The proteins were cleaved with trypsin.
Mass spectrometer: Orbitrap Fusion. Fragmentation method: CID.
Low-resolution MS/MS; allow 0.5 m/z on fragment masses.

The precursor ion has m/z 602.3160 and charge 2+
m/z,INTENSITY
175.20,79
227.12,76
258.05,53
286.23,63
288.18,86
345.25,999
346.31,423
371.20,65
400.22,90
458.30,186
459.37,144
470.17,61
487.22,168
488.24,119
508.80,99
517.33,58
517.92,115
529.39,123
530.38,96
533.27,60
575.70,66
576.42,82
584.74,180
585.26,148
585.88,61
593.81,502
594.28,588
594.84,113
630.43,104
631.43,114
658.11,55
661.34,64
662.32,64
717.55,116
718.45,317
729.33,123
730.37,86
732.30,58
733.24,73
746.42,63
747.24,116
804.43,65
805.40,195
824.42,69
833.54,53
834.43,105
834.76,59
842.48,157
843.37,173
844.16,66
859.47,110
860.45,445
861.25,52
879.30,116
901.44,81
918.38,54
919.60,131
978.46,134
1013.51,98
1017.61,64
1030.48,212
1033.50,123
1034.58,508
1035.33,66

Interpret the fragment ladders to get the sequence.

A neutral mass of 1202.617 Da follows from the precursor at m/z 602.3160 with charge 2+.

Reading from the C-terminal end, the y series starts at water plus a proton (19.018):
y1 175.20: +156.18 = R
y2 288.18: +112.98 = L/I
y3 345.25: +57.07 = G
y4 458.30: +113.05 = L/I
y5 529.39: +71.09 = A
y6 630.43: +101.04 = T
y7 717.55: +87.12 = S
y8 804.43: +86.88 = S
y9 918.38: +113.95 = N
y10 1033.50: +115.12 = D
Spacing between the final y ion and MH+: 170.12 = a gap consistent with A + V, or G + L/I

b series | from N-terminus | start H+ (1.007):
b(n) 286.23: +285.22 = a gap consistent with E + R, or V + W
b(n) 400.22: +113.99 = N
b(n) 487.22: +87.00 = S
b(n) 746.42: +259.20 = a gap consistent with C(+57.02) + V, or K/Q + M
b(n) 859.47: +113.05 = L/I
Last b ion to MH+ minus water: 326.14 = tentatively Y + Y

Putting the steps together: (170.12 Da)DNSSTALGLR. This is not a full sequence. Any L could be I.

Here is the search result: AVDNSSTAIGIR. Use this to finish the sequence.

Gap 170.12 -> AV (170.106)
Total: 1202.626 Da calculated, 1202.617 Da from the precursor.

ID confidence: near certain, 99%
Peak identities:
175.20 y(1)
258.05 a(3)
286.23 b(3)
288.18 y(2)
345.25 y(3)
400.22 b(4)
458.30 y(4)
470.17 b(5)-NH3
487.22 b(5)
517.33 y(10) 2+
529.39 y(5)
593.81 precursor-H2O 2+
594.28 precursor-NH3 2+
630.43 y(6)
717.55 y(7)
729.33 b(8)-NH3
746.42 b(8)
804.43 y(8)
842.48 b(9)-NH3
859.47 b(9)
918.38 y(9)
1033.50 y(10)